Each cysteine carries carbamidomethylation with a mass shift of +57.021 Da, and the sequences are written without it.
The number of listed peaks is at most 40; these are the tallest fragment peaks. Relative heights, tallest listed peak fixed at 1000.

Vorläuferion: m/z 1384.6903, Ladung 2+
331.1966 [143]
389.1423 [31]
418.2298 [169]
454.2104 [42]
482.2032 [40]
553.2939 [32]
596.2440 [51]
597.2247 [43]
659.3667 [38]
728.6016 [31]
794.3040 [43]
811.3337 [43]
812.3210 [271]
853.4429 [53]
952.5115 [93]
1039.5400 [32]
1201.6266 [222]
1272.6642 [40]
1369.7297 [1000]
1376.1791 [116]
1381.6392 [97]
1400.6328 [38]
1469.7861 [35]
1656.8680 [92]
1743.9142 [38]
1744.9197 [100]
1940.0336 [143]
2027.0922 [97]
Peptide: QPSWDQSPVSSTVPAPSSLSAAAVSPSK (90%)
Molecular formula: C120H190N32O43; Monoisotopic mass: 2767.3665 Da; Error: -0.1 ppm; Matched intensity: 85%; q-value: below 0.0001; Protein's organism: Macaca mulatta; Observed mass: 2767.366 Da; Stretches of unproven order: Q1-Q6, P8-V9, S11-V13, P16-A21, A22-V24, P26-K28
Labelled peaks:
y3 331.1966
int SWD 389.1423
y4 418.2298
b4-NH3 482.2032
int PAPSSL 553.2939
b5-H2O 596.2440
b5-NH3 597.2247
y7 659.3667
b7-H2O 811.3337
b7-NH3 812.3210
y13 1201.6266
y14 1272.6642
y15 1369.7297
prec-NH3++ 1376.1791
b13-H2O 1381.6392
y18 1656.8680
y19 1743.9142
y21 1940.0336
y22 2027.0922

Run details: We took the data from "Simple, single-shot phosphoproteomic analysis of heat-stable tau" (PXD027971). The study's record names Macaca mulatta and Rattus norvegicus. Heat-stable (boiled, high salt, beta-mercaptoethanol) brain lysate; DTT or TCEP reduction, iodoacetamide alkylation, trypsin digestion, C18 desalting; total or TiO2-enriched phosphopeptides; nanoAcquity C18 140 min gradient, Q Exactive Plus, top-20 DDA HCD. Experimental condition: material: dorsolateral prefrontal cortex; time: 7 years of age; age group: young; extract: heat-stable fraction, total lysate (unenriched). The enzyme used for digestion was trypsin.